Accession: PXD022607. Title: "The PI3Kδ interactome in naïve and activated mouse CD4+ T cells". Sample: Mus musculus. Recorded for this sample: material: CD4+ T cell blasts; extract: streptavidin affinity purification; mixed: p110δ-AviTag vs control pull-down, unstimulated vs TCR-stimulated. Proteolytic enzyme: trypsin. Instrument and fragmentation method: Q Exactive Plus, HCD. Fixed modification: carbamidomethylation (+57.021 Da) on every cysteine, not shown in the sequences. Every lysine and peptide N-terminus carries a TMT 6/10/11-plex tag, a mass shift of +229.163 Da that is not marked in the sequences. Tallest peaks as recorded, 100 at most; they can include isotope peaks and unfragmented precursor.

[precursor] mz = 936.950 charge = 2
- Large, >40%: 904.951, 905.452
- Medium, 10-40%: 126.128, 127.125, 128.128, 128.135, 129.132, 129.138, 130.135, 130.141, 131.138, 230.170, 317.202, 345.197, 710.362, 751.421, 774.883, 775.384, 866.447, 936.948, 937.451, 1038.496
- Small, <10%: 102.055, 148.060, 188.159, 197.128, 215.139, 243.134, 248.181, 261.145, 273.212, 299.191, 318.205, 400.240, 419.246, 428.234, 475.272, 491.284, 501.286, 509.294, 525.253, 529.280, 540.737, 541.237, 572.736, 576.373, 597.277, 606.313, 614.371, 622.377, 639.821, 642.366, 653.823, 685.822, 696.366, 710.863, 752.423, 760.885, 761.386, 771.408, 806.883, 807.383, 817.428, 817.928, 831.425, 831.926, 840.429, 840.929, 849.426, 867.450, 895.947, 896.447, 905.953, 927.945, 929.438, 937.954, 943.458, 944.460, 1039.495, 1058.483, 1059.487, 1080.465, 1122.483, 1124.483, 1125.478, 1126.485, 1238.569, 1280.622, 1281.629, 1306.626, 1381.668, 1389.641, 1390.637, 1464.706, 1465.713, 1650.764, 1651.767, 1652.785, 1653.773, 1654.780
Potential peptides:
  DM[Oxidation]TLEGDDLILEIE, carrying a sodium ion in place of a proton (+21.982 Da) at an undetermined site	0.90
Measured neutral mass: 1871.885 Da
Peak annotations:
102.055 immonium E
126.128 reporter ion
127.125 reporter ion
128.128 reporter ion
128.135 reporter ion
129.132 reporter ion
129.138 reporter ion
130.135 reporter ion
130.141 reporter ion
131.138 reporter ion
148.060 y1+
230.170 whole tag
243.134 y2-H2O+
261.145 y2+
317.202 a1+
318.205 a1+ M+1
345.197 b1+
428.234 b2-CH4SO+
491.284 internal LILE[Cation:Na]
525.253 y4+
529.280 b3-CH4SO+
642.366 b4-CH4SO+
751.421 y6+
752.423 y6+ M+1
771.408 b5-CH4SO+
866.447 y7+
867.450 y7+ M+1
904.951 p-CH4SO++
905.452 p-CH4SO++ M+1
905.953 p-CH4SO++ M+2
927.945 p-H2O++
936.948 p++
937.451 p++ M+1
937.954 p++ M+2
943.458 b7-CH4SO+
944.460 b7-CH4SO+ M+1
1038.496 y9+
1039.495 y9+ M+1
1058.483 b8-CH4SO+
1059.487 b8-CH4SO+ M+1
1122.483 b8+
1280.622 y11+
1281.629 y11+ M+1
1381.668 y12+
1464.706 y13-CH4SO+
1465.713 y13-CH4SO+ M+1